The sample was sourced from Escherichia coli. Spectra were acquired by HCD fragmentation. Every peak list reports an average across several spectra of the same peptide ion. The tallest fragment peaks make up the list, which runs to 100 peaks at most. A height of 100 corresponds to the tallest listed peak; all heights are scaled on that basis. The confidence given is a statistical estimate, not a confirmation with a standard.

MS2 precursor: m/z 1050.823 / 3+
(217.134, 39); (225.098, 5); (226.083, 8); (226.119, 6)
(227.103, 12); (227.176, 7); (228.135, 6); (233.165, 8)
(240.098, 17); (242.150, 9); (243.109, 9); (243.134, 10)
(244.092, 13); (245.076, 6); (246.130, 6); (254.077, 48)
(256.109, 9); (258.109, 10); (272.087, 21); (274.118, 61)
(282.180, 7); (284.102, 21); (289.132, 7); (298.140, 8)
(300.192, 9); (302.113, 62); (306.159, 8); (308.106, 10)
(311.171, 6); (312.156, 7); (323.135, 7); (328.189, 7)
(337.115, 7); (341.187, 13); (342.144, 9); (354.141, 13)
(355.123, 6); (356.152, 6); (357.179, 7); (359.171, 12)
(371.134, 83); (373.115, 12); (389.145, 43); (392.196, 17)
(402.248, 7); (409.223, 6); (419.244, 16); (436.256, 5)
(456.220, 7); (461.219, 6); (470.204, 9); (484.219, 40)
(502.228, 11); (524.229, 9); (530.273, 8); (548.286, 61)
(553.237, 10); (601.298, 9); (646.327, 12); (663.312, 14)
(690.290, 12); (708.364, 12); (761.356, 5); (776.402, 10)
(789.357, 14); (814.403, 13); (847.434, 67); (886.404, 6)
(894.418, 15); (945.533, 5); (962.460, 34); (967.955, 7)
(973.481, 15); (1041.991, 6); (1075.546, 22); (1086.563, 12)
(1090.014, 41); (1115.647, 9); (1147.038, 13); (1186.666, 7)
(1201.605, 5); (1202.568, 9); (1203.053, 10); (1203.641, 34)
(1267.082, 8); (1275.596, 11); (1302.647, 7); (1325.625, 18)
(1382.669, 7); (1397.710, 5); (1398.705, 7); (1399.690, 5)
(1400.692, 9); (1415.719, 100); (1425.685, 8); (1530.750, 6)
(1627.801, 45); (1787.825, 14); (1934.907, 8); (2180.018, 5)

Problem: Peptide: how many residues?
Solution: 26 amino acid residues.

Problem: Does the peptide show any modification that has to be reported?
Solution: Yep: carbamidomethylation on C12.

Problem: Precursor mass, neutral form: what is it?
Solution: A neutral mass of 3149.447 Da follows from (m/z − 1.00728) × 3.

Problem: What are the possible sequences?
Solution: DWSLVEQNPFFC(+57.02)PDPDKIDALDELMR
Conf.: 99%
Alternative assignments: -

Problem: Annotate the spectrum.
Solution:
y2	306.159
y3	419.244
y4	548.286
y5	663.312
y6	776.402
y7	847.434
y8	962.460
y9	1075.546
y10	1203.641
y12	1415.719
y12++	708.364
y13	1530.750
y14	1627.801
y14++	814.403
y15	1787.825
y15++	894.418
y16	1934.907
y16++	967.955
y18++	1090.014
y19++	1147.038
y21++	1275.596
b2	302.113
b3	389.145
b4	502.228
b5	601.298
y2-NH3	289.132
y4-H2O	530.273
y12-H2O	1397.710
y12-NH3	1398.705
y21-NH3++	1267.082
b2-H2O	284.102
b3-H2O	371.134
b4-H2O	484.219
a2	274.118
internal EQ-H2O	240.098
internal QN	243.109
internal EL	243.134
internal DE	245.076
internal EQ	258.109
internal SLV-H2O	282.180
internal SLV	300.192
internal FC(+57.02)	308.106
internal PDK	341.187
internal VEQ	357.179
internal NPF	359.171
internal C(+57.02)PD	373.115
internal PFF	392.196
y12-NH3 iso1	1399.690